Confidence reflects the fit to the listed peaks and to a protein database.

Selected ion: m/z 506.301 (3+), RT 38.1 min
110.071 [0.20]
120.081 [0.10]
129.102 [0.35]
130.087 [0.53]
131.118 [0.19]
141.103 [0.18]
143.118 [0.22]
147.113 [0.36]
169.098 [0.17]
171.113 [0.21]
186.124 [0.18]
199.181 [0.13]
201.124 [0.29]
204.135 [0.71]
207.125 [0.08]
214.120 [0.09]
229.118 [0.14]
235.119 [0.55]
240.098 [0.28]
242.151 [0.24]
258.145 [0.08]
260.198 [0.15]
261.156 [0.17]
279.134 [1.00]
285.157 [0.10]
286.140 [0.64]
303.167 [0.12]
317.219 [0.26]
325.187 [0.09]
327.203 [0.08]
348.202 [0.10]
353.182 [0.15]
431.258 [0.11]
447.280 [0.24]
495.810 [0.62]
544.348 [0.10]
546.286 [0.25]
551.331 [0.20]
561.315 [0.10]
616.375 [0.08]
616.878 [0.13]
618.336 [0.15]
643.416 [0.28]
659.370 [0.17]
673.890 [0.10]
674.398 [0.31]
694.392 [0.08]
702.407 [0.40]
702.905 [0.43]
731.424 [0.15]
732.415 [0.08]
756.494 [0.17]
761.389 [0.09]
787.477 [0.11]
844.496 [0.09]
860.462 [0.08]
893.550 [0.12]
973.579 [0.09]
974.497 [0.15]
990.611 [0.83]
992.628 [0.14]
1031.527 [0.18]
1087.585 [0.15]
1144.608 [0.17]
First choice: unidentified
Neutral mass: 1515.881 Da

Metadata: Organism: Sus scrofa domesticus. Recorded for this sample: material: decellularized heart extracellular matrix hydrogel. Digest: trypsin. Note that the data were acquired on Q Exactive HF with HCD fragmentation.